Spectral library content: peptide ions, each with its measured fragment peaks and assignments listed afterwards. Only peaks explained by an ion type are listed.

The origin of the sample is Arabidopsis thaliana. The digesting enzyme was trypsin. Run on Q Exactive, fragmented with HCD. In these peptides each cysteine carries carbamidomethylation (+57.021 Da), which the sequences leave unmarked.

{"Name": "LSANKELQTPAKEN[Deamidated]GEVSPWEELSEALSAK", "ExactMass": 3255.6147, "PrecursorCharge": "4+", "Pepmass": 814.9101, "ms2": [[254.151, 7, "b3-H2O"], [256.145, 30, "internal-PW-CO"], [259.093, 6, "internal-EE"], [284.140, 42, "internal-PW"], [288.120, 9, "internal-SEA"], [305.182, 46, "y3"], [413.182, 27, "internal-PWE"], [418.267, 18, "y4"], [489.304, 26, "y5"], [542.223, 18, "internal-PWEE"], [618.347, 24, "y6"], [643.341, 7, "b6"], [655.310, 7, "internal-PWEEL"], [671.336, 8, "y12-H2O++"], [680.344, 44, "y12++"], [687.364, 6, "y7-H2O"], [705.379, 100, "y7"], [723.870, 8, "y13++"], [818.464, 49, "y8"], [847.415, 6, "b16-H2O++"], [856.428, 21, "b16++"], [884.477, 15, "b8"], [897.449, 9, "b17-NH3++"], [905.967, 17, "b17++"], [929.491, 9, "y9-H2O"], [940.477, 42, "b18-H2O++"], [947.507, 54, "y9"], [949.483, 44, "b18++"], [967.524, 7, "b9-H2O"], [968.505, 9, "b9-NH3"], [985.531, 16, "b9"], [1058.545, 11, "y10-H2O"], [1076.549, 63, "y10"], [1091.033, 8, "b20++"], [1153.608, 7, "b11"], [1155.579, 10, "b21++"], [1220.079, 11, "b22++"], [1262.622, 25, "y11"], [1359.690, 22, "y12"]]}
P(correct): 0.90

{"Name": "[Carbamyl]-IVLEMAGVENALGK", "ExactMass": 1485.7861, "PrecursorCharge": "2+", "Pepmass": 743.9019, "ms2": [[129.102, 67, "a1"], [157.096, 58, "b1"], [204.134, 21, "y2"], [256.164, 100, "b2"], [369.249, 37, "b3"], [498.295, 25, "b4"], [502.298, 21, "y5"], [787.427, 45, "y8"], [858.462, 21, "y9"]]}
P(correct): 0.90

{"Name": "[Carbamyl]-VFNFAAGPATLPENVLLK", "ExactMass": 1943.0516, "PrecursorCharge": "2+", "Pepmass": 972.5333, "ms2": [[143.081, 24, "b1"], [199.106, 9, "internal-PE-CO"], [227.102, 12, "internal-PE"], [262.118, 67, "internal-FN"], [290.149, 24, "b2"], [341.144, 14, "internal-PEN"], [373.278, 12, "y3"], [404.192, 46, "b3"], [409.186, 20, "internal-FNF"], [440.212, 18, "internal-PENV"], [523.266, 15, "a4"], [551.258, 100, "b4"], [553.299, 19, "internal-PENVL"], [586.389, 12, "y5"], [622.291, 19, "b5"], [812.478, 58, "y7"], [925.555, 23, "y8"], [1115.558, 16, "b11-NH3"], [1194.703, 43, "y11"], [1251.713, 56, "y12"], [1322.750, 17, "y13"]]}
P(correct): 0.90

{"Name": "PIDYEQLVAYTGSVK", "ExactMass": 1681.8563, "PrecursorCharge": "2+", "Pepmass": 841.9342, "ms2": [[129.102, 29, "y1-H2O"], [130.087, 11, "y1-NH3"], [136.076, 26, "imm. Y"], [147.113, 15, "y1"], [183.149, 100, "a2"], [211.144, 28, "b2"], [326.171, 81, "b3"], [333.214, 7, "y3"], [390.236, 20, "y4"], [408.142, 7, "internal-DYE"], [461.240, 23, "a4"], [489.234, 16, "b4"], [491.282, 31, "y5"], [618.271, 15, "b5"], [654.345, 32, "y6"], [725.382, 58, "y7"], [746.333, 19, "b6"], [824.451, 45, "y8"], [859.423, 15, "b7"], [937.539, 31, "y9"], [958.492, 8, "b8"], [1048.570, 14, "y10-NH3"], [1065.594, 27, "y10"], [1194.634, 35, "y11"], [1357.700, 17, "y12"], [1455.701, 9, "y13-NH3"], [1472.726, 47, "y13"]]}
P(correct): 0.99